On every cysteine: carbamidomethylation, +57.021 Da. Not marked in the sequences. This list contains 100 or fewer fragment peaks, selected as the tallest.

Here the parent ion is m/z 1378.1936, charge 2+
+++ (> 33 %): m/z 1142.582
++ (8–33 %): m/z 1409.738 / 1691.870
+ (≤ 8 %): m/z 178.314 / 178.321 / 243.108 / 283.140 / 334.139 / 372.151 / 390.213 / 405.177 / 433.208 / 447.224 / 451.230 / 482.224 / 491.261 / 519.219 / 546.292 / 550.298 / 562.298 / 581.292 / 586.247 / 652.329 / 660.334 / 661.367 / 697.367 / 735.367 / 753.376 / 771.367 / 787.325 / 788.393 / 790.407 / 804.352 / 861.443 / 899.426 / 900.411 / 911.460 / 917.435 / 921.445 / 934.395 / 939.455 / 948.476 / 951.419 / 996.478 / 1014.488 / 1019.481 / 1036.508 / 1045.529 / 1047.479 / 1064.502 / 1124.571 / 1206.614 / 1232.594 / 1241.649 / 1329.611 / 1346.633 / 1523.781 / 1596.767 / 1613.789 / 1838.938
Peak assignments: 390.21 y3 +WGK | 491.26 y4 +T | 562.30 y5 +A | 661.37 y6 +V | 790.41 y7 +E | 861.44 y8 +A | 948.48 y9 +S | 1045.53 y10 +P | 1142.58 y11 +P | 1241.65 y12 +V | 1409.74 y14 +PA | 1523.78 y15 +N | 1691.87 y17 +PA | 1838.94 y18 +F | 447.22 b4 | 546.29 b5 +V | 660.33 b6 +N | 788.39 b7 +Q | 917.44 b8 +E | 1064.50 b9 +F | 1232.59 b11 +PA | 1346.63 b12 +N | 1613.79 b15 +PAV | 1124.57 y11-H2O | 911.46 y18-NH3++ | 771.37 b7-NH3 | 899.43 b8-H2O | 900.41 b8-NH3 | 1047.48 b9-NH3 | 1329.61 b12-NH3 | 1596.77 b15-NH3 | 1036.51 a9 | 243.11 internal NQ | 283.14 internal PAN | 334.14 internal FAD | 372.15 internal NQE | 405.18 internal QEF | 433.21 internal FADV | 451.23 internal PANPA | 482.22 internal PPSAE | 519.22 internal NQEF | 550.30 internal PANPAV | 581.29 internal PPSAEV
Rank 1: IFADVNQEFPANPAVPPSAEVATWGK (confident)
Modifications: none
Calculated mass: 2754.3653 Da
Error: +2.7 ppm
Share of listed intensity explained: 84%
Bonds covered: 18 of 25

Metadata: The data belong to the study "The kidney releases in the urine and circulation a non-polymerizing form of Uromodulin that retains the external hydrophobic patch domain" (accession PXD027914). The sample: organism: Homo sapiens; method: Orbitrap Fusion Lumos, trypsin digest, EThcD. The protease used was trypsin. The experiment used HCD for fragmentation.